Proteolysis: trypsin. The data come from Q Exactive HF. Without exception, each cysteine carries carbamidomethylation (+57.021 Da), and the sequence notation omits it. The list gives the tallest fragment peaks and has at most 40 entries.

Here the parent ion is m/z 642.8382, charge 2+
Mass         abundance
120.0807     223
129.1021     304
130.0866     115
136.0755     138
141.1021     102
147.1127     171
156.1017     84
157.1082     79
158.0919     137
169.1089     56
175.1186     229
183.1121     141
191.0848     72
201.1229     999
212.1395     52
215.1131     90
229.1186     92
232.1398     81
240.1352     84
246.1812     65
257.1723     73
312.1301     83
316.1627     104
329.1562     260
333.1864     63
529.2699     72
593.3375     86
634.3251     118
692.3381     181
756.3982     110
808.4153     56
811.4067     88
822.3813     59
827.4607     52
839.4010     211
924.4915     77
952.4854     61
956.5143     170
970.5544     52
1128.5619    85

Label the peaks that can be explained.
120.0807  imm(F)
136.0755  imm(Y)
157.1082  y_1-H2O
158.0919  y_1-NH3
175.1186  y_1
183.1121  int. TV-H2O
201.1229  int. TV
215.1131  y_2-NH3
232.1398  y_2
312.1301  b_3-NH3
316.1627  y_3-NH3
329.1562  b_3
333.1864  y_3
529.2699  b_5
593.3375  y_5
634.3251  parent-NH3 2+
692.3381  b_6
756.3982  y_6
811.4067  a_7
822.3813  b_7-NH3
839.4010  b_7
924.4915  a_8
952.4854  b_8
956.5143  y_8
1128.5619  y_10

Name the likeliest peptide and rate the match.
RGDTVYFITGR (0.99)

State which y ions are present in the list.
y1, y2, y3, y5, y6, y8 and y10.

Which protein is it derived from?
Class B acid phosphatase (aphA, B4ET41, Proteus mirabilis), residues 129 to 139.

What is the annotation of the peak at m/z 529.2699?
The ion observed at m/z 529.2699 is b_5. It represents the first 5 residues (RGDTV), charge 1+.